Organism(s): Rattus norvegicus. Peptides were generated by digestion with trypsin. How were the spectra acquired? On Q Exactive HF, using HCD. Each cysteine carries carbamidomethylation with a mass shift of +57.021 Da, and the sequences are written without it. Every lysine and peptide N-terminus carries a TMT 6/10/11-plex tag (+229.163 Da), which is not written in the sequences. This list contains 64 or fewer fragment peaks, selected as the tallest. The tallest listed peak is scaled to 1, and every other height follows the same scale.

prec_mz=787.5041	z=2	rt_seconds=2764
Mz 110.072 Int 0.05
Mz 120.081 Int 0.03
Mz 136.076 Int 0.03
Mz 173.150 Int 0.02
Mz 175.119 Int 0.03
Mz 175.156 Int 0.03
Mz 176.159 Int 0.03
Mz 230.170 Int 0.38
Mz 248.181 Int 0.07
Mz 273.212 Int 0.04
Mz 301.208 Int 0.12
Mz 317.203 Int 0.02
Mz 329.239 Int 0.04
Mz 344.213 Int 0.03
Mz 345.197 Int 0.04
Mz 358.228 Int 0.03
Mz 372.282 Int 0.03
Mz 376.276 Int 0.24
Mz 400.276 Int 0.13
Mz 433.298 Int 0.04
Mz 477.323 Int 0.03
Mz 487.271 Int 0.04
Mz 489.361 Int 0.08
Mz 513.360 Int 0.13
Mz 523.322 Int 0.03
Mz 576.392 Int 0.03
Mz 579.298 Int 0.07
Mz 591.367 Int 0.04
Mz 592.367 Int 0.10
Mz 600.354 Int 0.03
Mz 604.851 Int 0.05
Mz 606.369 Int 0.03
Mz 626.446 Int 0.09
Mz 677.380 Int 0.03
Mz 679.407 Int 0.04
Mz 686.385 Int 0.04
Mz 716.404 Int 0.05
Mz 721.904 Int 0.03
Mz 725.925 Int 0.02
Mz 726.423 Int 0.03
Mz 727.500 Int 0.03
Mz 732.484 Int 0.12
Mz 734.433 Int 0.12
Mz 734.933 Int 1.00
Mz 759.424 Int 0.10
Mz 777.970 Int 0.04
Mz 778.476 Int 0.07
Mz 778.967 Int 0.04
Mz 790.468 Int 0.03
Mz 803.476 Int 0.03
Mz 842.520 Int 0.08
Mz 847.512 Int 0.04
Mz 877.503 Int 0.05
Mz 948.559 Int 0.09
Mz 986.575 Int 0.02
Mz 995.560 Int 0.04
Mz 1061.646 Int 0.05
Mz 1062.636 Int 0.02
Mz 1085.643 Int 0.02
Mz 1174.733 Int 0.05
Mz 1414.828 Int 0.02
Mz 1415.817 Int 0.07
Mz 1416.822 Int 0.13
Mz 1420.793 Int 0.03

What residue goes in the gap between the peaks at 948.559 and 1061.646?
Gap of 113.087 observed, consistent with residue mass 113.084 for leucine or isoleucine (L/I).

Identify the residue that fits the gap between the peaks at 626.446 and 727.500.
The interval measures 101.054 and matches threonine (T), residue mass 101.048.

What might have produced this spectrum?
- AVLITDGSVLK (confidence 99%)

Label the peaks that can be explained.
376.276 (y(1)); 489.361 (y(2)); 732.484 (y(5)); 847.512 (y(6)); 948.559 (y(7)); 1061.646 (y(8)); 1174.733 (y(9)); 301.208 (b(1)); 400.276 (b(2)); 513.360 (b(3)); 626.446 (b(4)); 727.500 (b(5)); 842.520 (b(6)); 986.575 (b(8)); 1085.643 (b(9)); 358.228 (y(5)-NH3++); 273.212 (a(1)); 372.282 (a(2)); 230.170 (cleaved tag)

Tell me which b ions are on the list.
b1, b2, b3, b4, b5, b6, b8 and b9.

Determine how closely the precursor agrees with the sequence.
We calculate m/z 787.5001, so the error is +5.1 ppm.

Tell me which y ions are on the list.
y1, y2, y5, y6, y7, y8 and y9.